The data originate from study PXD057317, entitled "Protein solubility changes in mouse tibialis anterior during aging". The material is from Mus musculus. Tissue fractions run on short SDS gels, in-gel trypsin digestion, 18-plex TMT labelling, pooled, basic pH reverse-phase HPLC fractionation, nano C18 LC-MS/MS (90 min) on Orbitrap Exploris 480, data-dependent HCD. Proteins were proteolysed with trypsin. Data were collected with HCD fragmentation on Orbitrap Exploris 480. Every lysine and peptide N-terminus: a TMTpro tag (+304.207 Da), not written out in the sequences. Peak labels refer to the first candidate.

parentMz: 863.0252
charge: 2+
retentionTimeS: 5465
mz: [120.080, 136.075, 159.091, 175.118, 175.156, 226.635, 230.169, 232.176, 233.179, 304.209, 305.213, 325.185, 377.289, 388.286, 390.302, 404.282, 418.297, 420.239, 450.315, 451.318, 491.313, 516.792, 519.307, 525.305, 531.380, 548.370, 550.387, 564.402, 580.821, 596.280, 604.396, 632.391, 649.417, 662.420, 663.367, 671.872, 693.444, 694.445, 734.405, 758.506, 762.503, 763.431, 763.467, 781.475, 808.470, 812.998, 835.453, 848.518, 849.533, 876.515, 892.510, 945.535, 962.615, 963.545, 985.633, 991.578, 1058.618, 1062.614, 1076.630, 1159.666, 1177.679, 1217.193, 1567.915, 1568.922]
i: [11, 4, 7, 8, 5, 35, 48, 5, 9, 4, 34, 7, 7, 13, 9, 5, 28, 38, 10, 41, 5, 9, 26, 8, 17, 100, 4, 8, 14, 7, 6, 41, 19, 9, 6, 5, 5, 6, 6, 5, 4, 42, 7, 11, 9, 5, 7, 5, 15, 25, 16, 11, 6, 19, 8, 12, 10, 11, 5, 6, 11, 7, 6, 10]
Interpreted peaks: y1 451.318, y2 548.370, y3 649.417, y4 762.503, y5 849.533, y6 962.615, b1 420.239, b2 519.307, b3 632.391, b4 763.431, b5 876.515, b6 963.545, b7 1076.630, b8 1177.679, b6-H2O 945.535, b7-H2O 1058.618, b8-H2O 1159.666, a2 491.313, a3 604.396, a5 848.518, whole tag 305.213
Best match: DVLMISLTPK
P(correct): 99%
Alternative assignments: none close
PTMs: only the fixed ones; Calculated mass: 1724.0403 Da; Mass error: -2.6 ppm; Backbone bonds with an ion: 9 of 9; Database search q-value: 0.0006; Measured neutral mass: 1724.036 Da; Residues whose order the peaks leave open: none